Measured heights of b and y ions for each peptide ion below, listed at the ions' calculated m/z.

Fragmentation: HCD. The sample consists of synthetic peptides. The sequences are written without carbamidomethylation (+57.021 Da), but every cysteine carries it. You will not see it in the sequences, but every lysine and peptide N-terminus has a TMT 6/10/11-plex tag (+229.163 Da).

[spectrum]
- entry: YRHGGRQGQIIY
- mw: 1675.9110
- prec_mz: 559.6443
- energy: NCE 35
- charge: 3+
182.081  96.44 "y1";
275.171  42.88 "b2(2+)";
295.165  42.88 "y2";
343.700  3.57 "b3(2+)";
372.211  3.57 "b4(2+)";
393.234  7.15 "b1";
478.772  7.15 "b6(2+)";
542.802  7.15 "b7(2+)";
549.335  17.86 "b2";
564.799  7.15 "y10(2+)";
571.312  67.88 "b8(2+)";
635.342  100.00 "b9(2+)";
642.850  7.15 "y11(2+)";
691.884  78.60 "b10(2+)";
748.426  17.86 "b11(2+)";
991.532  10.72 "y9";
1128.591  10.72 "y10"

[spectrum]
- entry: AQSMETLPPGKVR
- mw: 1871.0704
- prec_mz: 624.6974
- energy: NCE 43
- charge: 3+
175.119  60.01 "y1";
274.187  4.00 "y2";
301.207  52.98 "b1";
316.226  2.00 "y3(2+)";
344.737  6.00 "y4(2+)";
393.263  18.01 "y5(2+)";
429.266  54.00 "b2";
441.790  71.00 "y6(2+)";
516.298  100.00 "b3";
548.856  3.00 "y8(2+)";
613.377  3.00 "y9(2+)";
647.338  66.02 "b4";
688.467  10.00 "y4";
776.381  93.02 "b5";
785.519  54.98 "y5";
877.429  43.99 "b6";
882.572  93.99 "y6";
990.513  8.00 "b7";
995.656  8.00 "y7";
1096.704  8.00 "y8";
1225.747  5.00 "y9";
1443.819  3.00 "y11"

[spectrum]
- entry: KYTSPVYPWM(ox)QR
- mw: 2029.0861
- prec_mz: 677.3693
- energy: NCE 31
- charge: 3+
175.119  16.00 "y1";
294.218  12.00 "b1(2+)";
303.178  5.00 "y2";
367.176  13.00 "y5(2+)";
375.749  16.00 "b2(2+)";
426.273  41.99 "b3(2+)";
448.708  6.00 "y6(2+)";
450.213  3.00 "y3";
469.789  66.02 "b4(2+)";
518.316  5.00 "b5(2+)";
546.768  4.00 "y8(2+)";
567.850  83.98 "b6(2+)";
587.428  5.00 "b1";
649.381  100.00 "b7(2+)";
697.908  8.00 "b8(2+)";
733.345  36.01 "y5";
750.491  3.00 "b2";
790.948  8.00 "b9(2+)";
851.539  5.00 "b3";
864.465  3.00 "b10(2+)";
896.408  18.99 "y6";
928.495  5.00 "b11(2+)";
995.477  5.00 "y7";
1092.530  18.99 "y8";
1134.692  12.00 "b6";
1179.562  8.00 "y9";
1280.609  4.00 "y10";
1297.756  18.01 "b7";
1443.673  2.00 "y11"

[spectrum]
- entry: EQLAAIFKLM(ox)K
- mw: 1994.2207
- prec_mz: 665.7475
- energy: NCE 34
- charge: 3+
359.213  60.01 "b1";
376.276  39.99 "y1";
487.271  39.99 "b2";
570.864  20.00 "y5(2+)";
600.355  39.99 "b3";
636.395  20.00 "y3";
671.393  39.99 "b4";
680.424  100.00 "b8(2+)";
698.444  20.00 "y8(2+)";
736.966  60.01 "b9(2+)";
742.430  60.01 "b5";
819.015  20.00 "y10(2+)";
855.514  20.00 "b6"

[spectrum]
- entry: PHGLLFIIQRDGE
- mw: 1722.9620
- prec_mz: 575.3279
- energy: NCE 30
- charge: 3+
148.060  1.00 "y1";
232.645  6.00 "b2(2+)";
261.155  41.99 "b3(2+)";
317.697  68.99 "b4(2+)";
359.180  7.00 "y6(2+)";
374.239  89.99 "b5(2+)";
415.722  3.00 "y7(2+)";
447.774  42.99 "b6(2+)";
464.282  6.00 "b2";
476.210  12.00 "y4";
489.256  2.00 "y8(2+)";
504.316  9.00 "b7(2+)";
521.303  22.00 "b3";
560.858  1.00 "b8(2+)";
604.269  46.00 "y5";
634.387  46.00 "b4";
702.938  2.00 "b10(2+)";
717.353  100.00 "y6";
747.471  42.99 "b5";
760.451  2.00 "b11(2+)";
788.962  3.00 "b12(2+)";
830.437  62.99 "y7";
894.540  32.01 "b6";
977.505  58.98 "y8";
1007.624  7.00 "b7";
1090.589  14.00 "y9"

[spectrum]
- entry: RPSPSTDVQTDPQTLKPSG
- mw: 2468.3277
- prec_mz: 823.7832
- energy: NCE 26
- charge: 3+
260.124  9.00 "y3";
386.271  2.00 "b1";
485.761  17.00 "b7(2+)";
528.816  17.00 "y8(2+)";
535.296  4.00 "b8(2+)";
599.325  12.00 "b9(2+)";
617.382  8.00 "y4";
649.849  7.00 "b10(2+)";
707.362  100.00 "b11(2+)";
730.466  5.00 "y5";
755.889  2.00 "b12(2+)";
819.918  7.00 "b13(2+)";
831.514  6.00 "y6";
870.442  5.00 "b14(2+)";
926.984  3.00 "b15(2+)";
959.572  2.00 "y7";
970.516  2.00 "b7";
1056.625  27.00 "y8";
1069.584  2.00 "b8";
1105.613  5.00 "b16(2+)";
1171.652  2.00 "y9";
1197.642  2.00 "b9";
1272.700  2.00 "y10";
1413.717  6.00 "b11"

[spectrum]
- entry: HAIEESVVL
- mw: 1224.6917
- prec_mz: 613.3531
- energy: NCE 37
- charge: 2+
132.102  8.93 "y1";
231.170  42.85 "y2";
340.700  87.50 "b4(2+)";
367.229  35.72 "b1";
405.221  69.63 "b5(2+)";
438.266  78.56 "b2";
448.737  51.81 "b6(2+)";
551.350  100.00 "b3";
680.393  42.85 "b4";
809.435  35.72 "b5";
896.468  64.31 "b6";
995.536  14.28 "b7"

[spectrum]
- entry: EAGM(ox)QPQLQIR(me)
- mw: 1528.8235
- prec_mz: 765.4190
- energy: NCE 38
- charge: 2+
189.135  95.02 "y1";
302.219  12.00 "y2";
359.213  100.00 "b1";
430.250  38.99 "b2";
487.271  29.00 "b3";
543.361  7.00 "y4";
634.307  20.00 "b4";
671.420  4.00 "y5";
762.365  47.00 "b5";
768.473  77.98 "y6";
896.531  23.00 "y7";
987.477  11.00 "b7";
1100.561  8.00 "b8";
1171.625  6.00 "y10";
1228.619  4.00 "b9";
1341.703  3.00 "b10"

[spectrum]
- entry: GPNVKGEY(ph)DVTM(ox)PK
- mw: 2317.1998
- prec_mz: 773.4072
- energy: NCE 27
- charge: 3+
287.192  7.00 "b1";
361.209  2.00 "y4(2+)";
376.276  7.00 "y1";
473.328  47.00 "y2";
477.810  42.99 "b5(2+)";
506.321  10.00 "b6(2+)";
570.843  17.00 "b7(2+)";
597.356  6.00 "b4";
620.364  9.00 "y3";
692.357  6.00 "b8(2+)";
749.871  100.00 "b9(2+)";
799.405  31.01 "b10(2+)";
820.480  27.00 "y5";
849.929  14.00 "b11(2+)";
861.433  7.00 "y10(2+)";
910.967  3.00 "y11(2+)";
923.447  30.00 "b12(2+)";
1016.515  8.00 "y13(2+)";
1364.601  4.00 "y9"

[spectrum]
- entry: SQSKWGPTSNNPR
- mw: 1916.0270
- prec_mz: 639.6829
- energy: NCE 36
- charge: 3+
175.119  45.00 "y1";
272.172  48.00 "y2";
317.202  25.00 "b1";
386.215  10.00 "y3";
393.199  4.00 "y7(2+)";
445.279  81.01 "b4(2+)";
500.258  7.00 "y4";
532.293  13.00 "b3";
538.319  71.00 "b5(2+)";
566.829  75.98 "b6(2+)";
587.290  17.00 "y5";
615.356  4.00 "b7(2+)";
665.880  24.00 "b8(2+)";
688.337  9.00 "y6";
693.378  15.00 "y10(2+)";
709.396  24.00 "b9(2+)";
736.894  27.00 "y11(2+)";
766.417  79.98 "b10(2+)";
785.390  52.00 "y7";
800.923  42.99 "y12(2+)";
823.439  100.00 "b11(2+)";
842.411  89.01 "y8";
871.965  54.00 "b12(2+)";
889.551  7.00 "b4";
1028.491  60.99 "y9";
1075.630  4.00 "b5";
1472.781  4.00 "y11"

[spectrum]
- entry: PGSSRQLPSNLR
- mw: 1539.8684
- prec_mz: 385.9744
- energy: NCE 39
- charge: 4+
175.119  100.00 "y1";
288.203  27.00 "y2";
293.669  6.00 "y5(2+)";
357.708  48.00 "b5(2+)";
402.246  35.01 "y3";
421.738  62.99 "b6(2+)";
471.276  6.00 "b3";
478.280  35.01 "b7(2+)";
489.278  58.01 "y4";
570.322  17.00 "b9(2+)";
579.323  15.00 "y10(2+)";
586.331  58.98 "y5";
699.415  6.00 "y6";
827.473  4.00 "y7"

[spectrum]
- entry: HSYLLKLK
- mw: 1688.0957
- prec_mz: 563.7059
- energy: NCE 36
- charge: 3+
184.118  1.00 "b1(2+)";
309.166  1.00 "b3(2+)";
367.229  43.99 "b1";
376.276  52.98 "y1";
423.812  13.00 "y3(2+)";
454.261  16.00 "b2";
480.355  15.00 "y4(2+)";
489.360  36.01 "y2";
536.897  17.00 "y5(2+)";
600.879  23.00 "b6(2+)";
617.324  17.00 "b3";
618.428  29.00 "y6(2+)";
657.421  15.00 "b7(2+)";
661.944  100.00 "y7(2+)";
843.493  13.00 "b5";
846.618  15.00 "y3";
959.702  14.00 "y4";
1072.786  7.00 "y5";
1235.849  6.00 "y6";
1322.881  11.00 "y7"

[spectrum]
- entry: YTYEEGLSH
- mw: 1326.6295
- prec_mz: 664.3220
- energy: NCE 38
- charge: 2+
156.077  100.00 "y1";
243.109  52.98 "y2";
356.193  3.00 "y3";
393.234  14.00 "b1";
413.214  6.00 "y4";
494.281  16.00 "b2";
542.257  3.00 "y5";
657.345  14.00 "b3";
671.299  1.00 "y6";
786.387  26.00 "b4";
915.430  20.00 "b5";
972.451  56.01 "b6";
1085.535  16.00 "b7";
1172.567  11.00 "b8"

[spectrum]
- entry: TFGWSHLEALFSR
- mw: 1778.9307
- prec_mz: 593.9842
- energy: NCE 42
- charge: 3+
175.119  39.99 "y1";
262.151  10.00 "y2";
331.218  30.00 "b1";
409.219  14.00 "y3";
473.243  23.00 "b6(2+)";
478.286  25.00 "b2";
486.767  8.00 "y8(2+)";
522.303  18.99 "y4";
529.785  7.00 "b7(2+)";
535.308  89.99 "b3";
593.341  60.01 "y5";
721.387  66.02 "b4";
722.383  100.00 "y6";
808.419  87.99 "b5";
835.467  66.99 "y7";
972.526  14.00 "y8";
1059.558  7.00 "y9"